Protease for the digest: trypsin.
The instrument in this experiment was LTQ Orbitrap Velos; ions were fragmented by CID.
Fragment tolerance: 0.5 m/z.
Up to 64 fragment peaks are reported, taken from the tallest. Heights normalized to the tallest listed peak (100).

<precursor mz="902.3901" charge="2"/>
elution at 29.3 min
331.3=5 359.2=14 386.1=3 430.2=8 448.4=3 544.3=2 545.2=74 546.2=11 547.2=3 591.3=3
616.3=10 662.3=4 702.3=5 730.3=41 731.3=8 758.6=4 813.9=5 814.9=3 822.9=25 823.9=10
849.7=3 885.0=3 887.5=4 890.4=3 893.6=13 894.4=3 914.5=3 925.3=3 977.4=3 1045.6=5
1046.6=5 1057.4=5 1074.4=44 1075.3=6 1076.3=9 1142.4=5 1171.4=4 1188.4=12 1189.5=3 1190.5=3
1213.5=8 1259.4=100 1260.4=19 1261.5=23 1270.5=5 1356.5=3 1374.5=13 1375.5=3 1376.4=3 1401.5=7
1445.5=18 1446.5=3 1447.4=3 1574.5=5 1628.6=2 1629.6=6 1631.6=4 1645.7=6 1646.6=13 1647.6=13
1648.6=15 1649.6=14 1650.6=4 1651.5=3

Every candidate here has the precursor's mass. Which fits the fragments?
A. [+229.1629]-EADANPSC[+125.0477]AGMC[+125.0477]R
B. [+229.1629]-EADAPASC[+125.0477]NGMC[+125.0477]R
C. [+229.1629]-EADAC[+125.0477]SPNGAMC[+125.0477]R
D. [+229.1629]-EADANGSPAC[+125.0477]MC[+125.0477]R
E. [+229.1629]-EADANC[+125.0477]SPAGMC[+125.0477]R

Answer: A

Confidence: 0.99
Interpreted peaks: y10 1259.4, b3 545.2, y8 1074.4, b5 730.3, y10+i 1260.4, y12 1445.5, b1 359.2, y11 1374.5, parent-H2O(2+) 893.6, y9 1188.4, b3+i 546.2, b4 616.3, b5+i 731.3, b9 1213.5, b2 430.2, b11 1401.5, y8+i 1075.3, b12 1629.6, b10 1270.5, b8 1142.4, a5 702.3, a1 331.3, y8-NH3 1057.4, y5 662.3, y9-NH3 1171.4, y11+i 1375.5, y4 591.3, y7 977.4, b7 914.5, y11-H2O 1356.5, y9+i 1189.5, y2-NH3 386.1, y6 890.4, y12+i 1446.5